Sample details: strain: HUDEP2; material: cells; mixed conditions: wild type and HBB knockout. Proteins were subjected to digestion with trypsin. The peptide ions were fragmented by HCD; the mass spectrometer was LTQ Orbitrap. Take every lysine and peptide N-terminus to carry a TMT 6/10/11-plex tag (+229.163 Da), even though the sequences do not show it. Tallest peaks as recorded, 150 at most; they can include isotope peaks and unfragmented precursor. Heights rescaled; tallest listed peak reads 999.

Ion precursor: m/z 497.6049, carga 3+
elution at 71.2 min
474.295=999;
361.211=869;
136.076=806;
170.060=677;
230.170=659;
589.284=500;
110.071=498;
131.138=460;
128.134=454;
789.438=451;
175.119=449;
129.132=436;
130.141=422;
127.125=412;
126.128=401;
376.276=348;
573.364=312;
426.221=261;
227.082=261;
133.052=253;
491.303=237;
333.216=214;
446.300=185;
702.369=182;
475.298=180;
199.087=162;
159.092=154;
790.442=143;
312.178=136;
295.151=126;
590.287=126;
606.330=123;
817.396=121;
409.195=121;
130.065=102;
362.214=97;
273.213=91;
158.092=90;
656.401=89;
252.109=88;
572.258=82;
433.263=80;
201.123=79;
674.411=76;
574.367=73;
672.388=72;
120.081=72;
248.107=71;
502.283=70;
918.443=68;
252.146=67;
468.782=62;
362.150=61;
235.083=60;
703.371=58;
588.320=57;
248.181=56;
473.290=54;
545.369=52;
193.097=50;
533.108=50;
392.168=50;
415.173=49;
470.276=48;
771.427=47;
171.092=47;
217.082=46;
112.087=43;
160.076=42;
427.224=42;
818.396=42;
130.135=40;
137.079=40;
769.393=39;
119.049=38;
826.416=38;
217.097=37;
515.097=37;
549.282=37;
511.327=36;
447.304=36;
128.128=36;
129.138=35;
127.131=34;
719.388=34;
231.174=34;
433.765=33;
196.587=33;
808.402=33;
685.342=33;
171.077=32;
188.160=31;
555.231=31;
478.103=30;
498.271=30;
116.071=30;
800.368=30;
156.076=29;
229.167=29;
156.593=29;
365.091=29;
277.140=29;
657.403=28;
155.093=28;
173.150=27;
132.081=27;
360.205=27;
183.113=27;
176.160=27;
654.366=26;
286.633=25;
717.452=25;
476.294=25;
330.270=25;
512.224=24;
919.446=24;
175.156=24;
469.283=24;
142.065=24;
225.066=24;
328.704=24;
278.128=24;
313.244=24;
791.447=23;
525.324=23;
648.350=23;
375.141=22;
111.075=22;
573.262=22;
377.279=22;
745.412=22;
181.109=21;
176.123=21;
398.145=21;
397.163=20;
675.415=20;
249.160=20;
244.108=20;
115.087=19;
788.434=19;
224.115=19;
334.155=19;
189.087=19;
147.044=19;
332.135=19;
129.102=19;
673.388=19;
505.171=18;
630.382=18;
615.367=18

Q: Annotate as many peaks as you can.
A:
y1 +R: 175.119
y2 +H: 312.178
y2 2+: 156.593
y3 +N: 426.221
y4 +Y: 589.284
y5 +I: 702.369
y6 +D: 817.396
y7 +T: 918.443
b1 +M: 361.211
b2 +I: 474.295
b3 +V: 573.364
b4 +T: 674.411
b5 +D: 789.438
y1-NH3: 158.092
y4-NH3: 572.258
y4-NH3 2+: 286.633
y5-NH3: 685.342
y6-NH3: 800.368
b4-H2O: 656.401
b5-H2O: 771.427
a1: 333.216
a2: 446.300
a3: 545.369
int. VT-H2O: 183.113
int. TD-CO: 189.087
int. VT: 201.123
int. TD: 217.082
int. NH-CO: 224.115
int. NH: 252.109
int. YNH: 415.173
H immonium: 110.071
R-NH3 immonium: 112.087
Y immonium: 136.076
intact tag: 230.170
reporter: 126.128
reporter: 127.125
reporter: 127.131
reporter: 128.128
reporter: 128.134
reporter: 129.132
reporter: 129.138
reporter: 130.135
reporter: 130.141
reporter: 131.138
H immonium isotope: 111.075
Y immonium isotope: 137.079
y1 isotope: 176.123
intact tag isotope: 231.174
b1 isotope: 362.214
y3 isotope: 427.224
a2 isotope: 447.304
b2 isotope: 475.298
y4-NH3 isotope: 573.262
b3 isotope: 574.367
y4 isotope: 590.287
b4-H2O isotope: 657.403
b4 isotope: 675.415
y5 isotope: 703.371
b5 isotope: 790.442
b5 2nd isotope: 791.447
y6 isotope: 818.396
y7 isotope: 919.446

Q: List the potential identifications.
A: MIVTDIYNHR
How sure: high
Alternative assignments: none close